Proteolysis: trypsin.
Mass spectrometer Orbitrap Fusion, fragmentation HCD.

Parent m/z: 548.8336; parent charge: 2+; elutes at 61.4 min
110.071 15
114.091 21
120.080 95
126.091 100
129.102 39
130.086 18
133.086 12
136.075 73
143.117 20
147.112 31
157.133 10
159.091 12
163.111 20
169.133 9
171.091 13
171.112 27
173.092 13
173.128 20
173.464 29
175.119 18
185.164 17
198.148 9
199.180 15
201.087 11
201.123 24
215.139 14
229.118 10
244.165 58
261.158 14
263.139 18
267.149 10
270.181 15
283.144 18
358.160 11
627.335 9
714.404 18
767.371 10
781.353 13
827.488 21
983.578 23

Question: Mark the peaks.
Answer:
147.112 y1
244.165 y2
714.404 y6
827.488 y7
983.578 y9
171.112 b2
270.181 b3
627.335 b6
129.102 y1-H2O
130.086 y1-NH3
143.117 a2
358.160 internal IEN[Deamidated]

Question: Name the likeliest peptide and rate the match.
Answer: IGVIEN[Deamidated]LIPK
Certainty: 98%

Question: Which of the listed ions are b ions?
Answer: b2, b3 and b6.

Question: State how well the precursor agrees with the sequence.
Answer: Calculated m/z: 548.8343; error: -1.2 ppm.

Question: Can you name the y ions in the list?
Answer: y1, y2, y6, y7 and y9.